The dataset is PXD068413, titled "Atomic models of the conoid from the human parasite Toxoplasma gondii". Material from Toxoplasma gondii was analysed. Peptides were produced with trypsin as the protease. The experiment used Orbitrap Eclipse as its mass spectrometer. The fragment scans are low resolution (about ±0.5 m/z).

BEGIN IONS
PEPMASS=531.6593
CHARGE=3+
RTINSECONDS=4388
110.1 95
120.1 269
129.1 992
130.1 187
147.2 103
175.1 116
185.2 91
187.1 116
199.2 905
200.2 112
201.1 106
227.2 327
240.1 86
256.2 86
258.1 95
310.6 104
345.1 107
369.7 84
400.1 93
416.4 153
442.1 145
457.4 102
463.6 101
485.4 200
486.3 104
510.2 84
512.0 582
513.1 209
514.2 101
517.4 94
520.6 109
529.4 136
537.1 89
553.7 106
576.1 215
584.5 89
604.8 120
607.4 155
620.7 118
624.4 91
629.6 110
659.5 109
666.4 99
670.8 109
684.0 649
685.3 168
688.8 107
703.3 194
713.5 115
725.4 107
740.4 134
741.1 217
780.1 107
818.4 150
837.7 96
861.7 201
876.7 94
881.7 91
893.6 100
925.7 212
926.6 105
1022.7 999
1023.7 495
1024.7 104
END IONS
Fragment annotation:
y1-H2O: 129.1
y1: 147.2
a2: 199.2
b2: 227.2
y4: 416.4
y9²⁺: 463.6
y10²⁺: 512.0
y5: 529.4
y11²⁺: 576.1
y13²⁺: 684.0
y7: 713.5
y14²⁺: 740.4
y9: 925.7
y9 isotope: 926.6
y10: 1022.7
y10 isotope: 1023.7
Possible identities:
- LLSEKPPDALIGLVK (high)
Mods: none | Molecular formula: C74H129N17O21 | Precursor mass error: +0.7 ppm | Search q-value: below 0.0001 | Protein: GYF domain-containing protein (TGME49_224610, S8G5L8) | Protein positions: 333-347 | Species: Toxoplasma gondii